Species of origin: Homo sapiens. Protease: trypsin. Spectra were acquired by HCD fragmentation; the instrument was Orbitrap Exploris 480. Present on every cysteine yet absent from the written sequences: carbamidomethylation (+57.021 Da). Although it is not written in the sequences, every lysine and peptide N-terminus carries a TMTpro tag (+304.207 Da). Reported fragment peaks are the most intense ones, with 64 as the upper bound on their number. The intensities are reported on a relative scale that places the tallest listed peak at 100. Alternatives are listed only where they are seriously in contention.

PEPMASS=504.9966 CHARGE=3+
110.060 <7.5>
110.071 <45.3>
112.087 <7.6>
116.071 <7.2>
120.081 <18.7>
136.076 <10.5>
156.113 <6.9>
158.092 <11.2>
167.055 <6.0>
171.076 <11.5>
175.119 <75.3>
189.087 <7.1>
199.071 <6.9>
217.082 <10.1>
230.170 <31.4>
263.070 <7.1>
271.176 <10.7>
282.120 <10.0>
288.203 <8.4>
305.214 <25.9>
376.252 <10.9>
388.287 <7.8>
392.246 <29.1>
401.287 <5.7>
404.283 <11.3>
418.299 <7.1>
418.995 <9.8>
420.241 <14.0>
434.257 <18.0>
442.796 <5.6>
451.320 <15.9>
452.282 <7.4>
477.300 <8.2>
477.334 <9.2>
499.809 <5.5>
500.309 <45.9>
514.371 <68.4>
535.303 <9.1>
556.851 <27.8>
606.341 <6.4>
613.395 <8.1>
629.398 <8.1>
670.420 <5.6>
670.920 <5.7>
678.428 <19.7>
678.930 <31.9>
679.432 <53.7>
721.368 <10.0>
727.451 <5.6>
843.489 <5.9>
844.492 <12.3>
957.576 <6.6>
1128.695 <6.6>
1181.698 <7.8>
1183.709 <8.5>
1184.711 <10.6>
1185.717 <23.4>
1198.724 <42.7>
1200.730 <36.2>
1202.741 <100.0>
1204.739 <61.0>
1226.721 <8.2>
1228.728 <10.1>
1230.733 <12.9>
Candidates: {"FKDLILR": "very high, 99%"}
Modifications: only the fixed ones
Molecular formula: C59[13C]14H123N13[15N]4O16
Error: -0.3 ppm
Explained intensity: 29%
Cleavages seen: 6 of 6
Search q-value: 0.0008
From protein: Dual specificity tyrosine-phosphorylation-regulated kinase 1A (DYRK1A, Q13627)
Location: 452-458
Organism: Homo sapiens
Observed mass: 1511.968 Da
Order not fixed by the main ion series: none
Fragment matches: 175.119 = y1, 288.203 = y2, 401.287 = y3, 514.371 = y4, 629.398 = y5, 452.282 = b1, 442.796 = b2^2, 500.309 = b3^2, 556.851 = b4^2, 613.395 = b5^2, 158.092 = y1-NH3, 271.176 = y2-NH3, 112.087 = Imm-R-NH3, 120.081 = Imm-F, 305.214 = intact tag